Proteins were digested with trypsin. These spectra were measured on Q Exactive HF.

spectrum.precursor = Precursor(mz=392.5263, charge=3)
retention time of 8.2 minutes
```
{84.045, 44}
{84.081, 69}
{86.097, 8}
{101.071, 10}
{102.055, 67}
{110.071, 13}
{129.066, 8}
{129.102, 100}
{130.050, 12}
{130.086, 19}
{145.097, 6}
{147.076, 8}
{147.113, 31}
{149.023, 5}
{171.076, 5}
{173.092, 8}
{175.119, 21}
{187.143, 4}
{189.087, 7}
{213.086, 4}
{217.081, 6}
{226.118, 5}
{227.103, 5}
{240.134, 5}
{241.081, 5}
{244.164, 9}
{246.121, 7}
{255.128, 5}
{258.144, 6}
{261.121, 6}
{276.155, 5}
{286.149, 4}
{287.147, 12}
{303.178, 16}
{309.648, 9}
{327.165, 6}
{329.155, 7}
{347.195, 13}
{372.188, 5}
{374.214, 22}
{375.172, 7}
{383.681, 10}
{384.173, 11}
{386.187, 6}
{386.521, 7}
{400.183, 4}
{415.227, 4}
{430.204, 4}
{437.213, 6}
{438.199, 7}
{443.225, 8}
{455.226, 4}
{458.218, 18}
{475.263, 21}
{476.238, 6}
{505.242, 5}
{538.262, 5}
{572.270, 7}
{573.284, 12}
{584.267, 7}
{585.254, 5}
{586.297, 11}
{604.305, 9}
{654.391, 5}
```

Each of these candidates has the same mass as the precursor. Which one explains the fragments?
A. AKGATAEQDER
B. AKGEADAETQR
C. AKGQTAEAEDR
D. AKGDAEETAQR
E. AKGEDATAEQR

Option D, AKGDAEETAQR. b and y ions matched in the spectrum: 1 for A, 4 for B, 1 for C, 8 for D and 4 for E.

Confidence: near certain, 99%
Labelled peaks: 84.05 is imm. E-H2O, 84.08 is imm. K-NH3, 101.07 is imm. Q, 102.06 is imm. E, 175.12 is y1, 240.13 is b3-NH3, 286.15 is y2-NH3, 303.18 is y2, 372.19 is b4, 374.21 is y3, 386.52 is precursor-H2O+++, 443.23 is b5, 475.26 is y4, 572.27 is b6, 586.30 is y5-H2O, 604.31 is y5